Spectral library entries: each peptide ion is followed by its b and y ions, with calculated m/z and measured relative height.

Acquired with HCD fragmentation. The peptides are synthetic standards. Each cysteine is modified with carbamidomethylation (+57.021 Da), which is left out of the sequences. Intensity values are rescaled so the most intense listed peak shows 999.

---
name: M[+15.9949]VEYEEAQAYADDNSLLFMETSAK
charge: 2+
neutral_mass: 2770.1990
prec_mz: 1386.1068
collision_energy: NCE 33
mz: [147.113, 247.111, 305.182, 376.154, 406.230, 535.272, 666.313, 813.381, 926.465, 1240.624]
RelativeIntensity: [373, 638, 224, 999, 296, 351, 507, 747, 337, 224]
ann: ["y1", "b2", "y3", "b3", "y4", "y5", "y6", "y7", "y8", "y11"]

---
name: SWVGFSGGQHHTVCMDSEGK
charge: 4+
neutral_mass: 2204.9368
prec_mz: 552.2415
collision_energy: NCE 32
mz: [147.113, 204.134, 268.122, 274.119, 333.177, 373.187, 413.657, 420.209, 430.208, 434.185, 463.191, 495.878, 514.886, 522.238, 535.236, 543.896, 577.277, 582.245, 592.919, 611.926, 625.263, 641.292, 644.949, 650.774, 666.276, 668.277, 687.284, 690.826, 743.314, 770.841, 771.825, 815.341, 826.307, 888.875, 893.875, 917.386, 925.375, 966.920, 1026.423, 1163.482, 1300.541]
RelativeIntensity: [81, 266, 8, 999, 41, 48, 25, 131, 12, 3, 3, 8, 32, 4, 170, 75, 5, 49, 117, 128, 1, 2, 64, 49, 80, 7, 4, 6, 61, 6, 223, 474, 163, 108, 11, 346, 52, 12, 59, 36, 7]
ann: ["y1", "y2", "y5^2", "b2", "y3", "b3", "y7^2", "y4", "b4", "y11^3", "y8^2", "y13^3", "y14^3", "b10^2", "y5", "y15^3", "b5", "y10^2", "y16^3", "y17^3", "b17^3", "b12^2", "y18^3", "y11^2", "y6", "b18^3", "b19^3", "b13^2", "y13^2", "b14^2", "y14^2", "y15^2", "y7", "y16^2", "b16^2", "y17^2", "y8", "y18^2", "y9", "y10", "y11"]

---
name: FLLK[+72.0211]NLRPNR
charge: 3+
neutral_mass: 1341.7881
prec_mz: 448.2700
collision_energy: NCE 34
mz: [175.119, 261.160, 271.662, 289.162, 328.204, 385.225, 386.215, 485.283, 541.825, 542.316, 598.367, 769.443, 969.559]
RelativeIntensity: [157, 71, 10, 6, 22, 58, 135, 276, 999, 665, 400, 10, 8]
ann: ["y1", "b2", "y4^2", "y2", "y5^2", "y6^2", "y3", "y7^2", "y8^2", "y4", "y9^2", "y6", "y7"]

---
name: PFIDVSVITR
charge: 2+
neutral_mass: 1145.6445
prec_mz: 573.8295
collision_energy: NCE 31
mz: [175.119, 245.128, 276.167, 358.213, 389.251, 395.227, 473.239, 488.319, 525.303, 572.308, 575.351, 659.340, 674.420, 758.408, 789.446, 902.531, 1049.599]
RelativeIntensity: [283, 999, 79, 89, 51, 3, 175, 131, 17, 11, 273, 24, 386, 3, 829, 919, 299]
ann: ["y1", "b2", "y2", "b3", "y3", "y7^2", "b4", "y4", "y9^2", "b5", "y5", "b6", "y6", "b7", "y7", "y8", "y9"]

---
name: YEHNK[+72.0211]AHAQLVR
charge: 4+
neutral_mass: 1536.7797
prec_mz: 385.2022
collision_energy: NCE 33
mz: [175.119, 274.187, 362.217, 387.271, 397.735, 415.899, 430.172, 497.793, 512.236, 515.330, 554.815, 586.367, 723.426, 794.463, 815.368]
RelativeIntensity: [988, 348, 356, 435, 158, 370, 54, 219, 52, 542, 257, 999, 399, 319, 51]
ann: ["y1", "y2", "y6^2", "y3", "y7^2", "y10^3", "b3", "y8^2", "b8^2", "y4", "y9^2", "y5", "y6", "y7", "b6"]

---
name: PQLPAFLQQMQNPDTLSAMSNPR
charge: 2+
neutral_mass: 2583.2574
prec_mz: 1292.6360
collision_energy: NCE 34
mz: [175.119, 226.119, 272.172, 339.203, 604.287, 762.356, 976.488, 1188.568, 1817.827]
RelativeIntensity: [310, 999, 383, 483, 266, 324, 481, 830, 360]
ann: ["y1", "b2", "y2", "b3", "y5", "y7", "y9", "y11", "y16"]

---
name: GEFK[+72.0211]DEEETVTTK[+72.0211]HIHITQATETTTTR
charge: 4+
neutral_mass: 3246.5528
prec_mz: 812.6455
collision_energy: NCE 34
mz: [175.119, 187.071, 377.214, 478.262, 579.310, 708.352, 747.362, 805.418, 809.400, 880.437, 905.476, 956.000, 991.472, 1006.524, 1008.496, 1056.058, 1106.582, 1109.543, 1222.627, 1357.659, 1359.686, 1472.770]
RelativeIntensity: [905, 615, 193, 281, 699, 368, 342, 217, 604, 522, 377, 273, 212, 999, 592, 280, 555, 783, 344, 320, 687, 227]
ann: ["y1", "b2", "y3", "y4", "y5", "y6", "b18^3", "y14^2", "y7", "y8", "y15^2", "y16^2", "b25^3", "y17^2", "y9", "y18^2", "y19^2", "y10", "y11", "y23^2", "y12", "y13"]

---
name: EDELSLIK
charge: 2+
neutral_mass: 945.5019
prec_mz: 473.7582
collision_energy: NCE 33
mz: [147.113, 245.077, 260.197, 373.281, 460.313, 573.397, 817.467]
RelativeIntensity: [999, 187, 651, 143, 495, 278, 88]
ann: ["y1", "b2", "y2", "y3", "y4", "y5", "y7"]

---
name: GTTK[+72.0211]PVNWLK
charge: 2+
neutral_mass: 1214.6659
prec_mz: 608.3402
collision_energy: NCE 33
mz: [147.113, 159.076, 260.197, 378.724, 446.276, 460.240, 478.782, 529.306, 560.319, 659.388, 756.440, 956.556, 1057.604]
RelativeIntensity: [111, 64, 53, 40, 61, 18, 60, 12, 105, 46, 999, 110, 60]
ann: ["y1", "b2", "y2", "y6^2", "y3", "b4", "y7^2", "y8^2", "y4", "y5", "y6", "y7", "y8"]